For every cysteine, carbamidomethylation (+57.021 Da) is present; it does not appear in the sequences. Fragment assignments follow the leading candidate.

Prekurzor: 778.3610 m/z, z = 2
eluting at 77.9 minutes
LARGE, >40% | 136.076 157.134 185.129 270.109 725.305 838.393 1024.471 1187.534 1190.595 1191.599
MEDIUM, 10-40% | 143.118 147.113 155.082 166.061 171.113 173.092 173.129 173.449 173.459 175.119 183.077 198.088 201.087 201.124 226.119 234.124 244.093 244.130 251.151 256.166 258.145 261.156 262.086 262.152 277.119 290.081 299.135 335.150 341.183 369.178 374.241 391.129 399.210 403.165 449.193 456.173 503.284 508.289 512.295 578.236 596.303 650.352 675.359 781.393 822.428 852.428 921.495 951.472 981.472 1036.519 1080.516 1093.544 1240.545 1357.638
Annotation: 147.113 (y1 +K), 261.156 (y2 +N), 374.241 (y3 +L), 503.284 (y4 +E), 650.352 (y5 +F), 781.393 (y6 +M), 852.428 (y7 +A), 981.472 (y8 +E), 185.129 (b2 +IA), 256.166 (b3 +A), 244.130 (y2-NH3), 157.134 (a2), 244.093 (int AGD), 391.129 (int AGDM[Oxidation])
Proposed peptide: IAAGDM[Oxidation]EAMFELNK (99%)
PTMs: oxidation on M6 | Molecular formula: C66H106N16O23S2 | Mass error: +1.0 ppm | Share of listed intensity explained: 23% | Bonds covered: 10 of 13 | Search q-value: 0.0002 | Measured neutral mass: 1554.707 Da | Order taken from the database: I1-A2, G4-M6

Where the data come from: The sample derives from Fusobacterium nucleatum subsp. nucleatum ATCC 23726. Recorded for this sample: strain: ATCC 23726; material: cells; genome: NZ_CP028109.1. Enzymatic digestion was performed using trypsin. Spectra were recorded on Orbitrap Fusion using HCD fragmentation.